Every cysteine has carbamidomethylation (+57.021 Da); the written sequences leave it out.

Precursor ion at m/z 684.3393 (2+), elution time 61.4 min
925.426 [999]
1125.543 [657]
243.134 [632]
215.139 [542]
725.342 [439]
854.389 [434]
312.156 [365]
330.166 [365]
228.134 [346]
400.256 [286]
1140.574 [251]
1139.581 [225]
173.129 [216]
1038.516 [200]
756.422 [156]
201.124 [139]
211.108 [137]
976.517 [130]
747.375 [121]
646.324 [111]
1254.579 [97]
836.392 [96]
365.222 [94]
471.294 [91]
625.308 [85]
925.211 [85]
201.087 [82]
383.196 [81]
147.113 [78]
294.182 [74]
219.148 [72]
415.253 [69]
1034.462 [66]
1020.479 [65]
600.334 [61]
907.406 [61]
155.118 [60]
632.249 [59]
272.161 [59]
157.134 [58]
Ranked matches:
1. LESIAEGSSEAFK 0.99
PTMs: none; Formula: C59H94N14O23; Calculated mass: 1366.6616 Da; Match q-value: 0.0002; Neutral mass: 1366.664 Da
Peaks accounted for:
147.113: y_1
173.129: internal SI-CO
201.087: internal AE
201.124: internal SI
215.139: a_2
243.134: b_2
272.161: internal SIA
294.182: y_2
312.156: b_3-H2O
330.166: b_3
365.222: y_3
725.342: y_7
854.389: y_8
925.426: y_9
1038.516: y_10
1125.543: y_11
1254.579: y_12

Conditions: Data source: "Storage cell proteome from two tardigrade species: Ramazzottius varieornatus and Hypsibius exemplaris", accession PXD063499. Species in the dataset: Ramazzottius varieornatus and Hypsibius exemplaris. Experimental condition: material: storage cells; treatment: starved 48 h. Protein cleavage by trypsin. Instrument: Orbitrap Exploris 480 (fragmentation by HCD).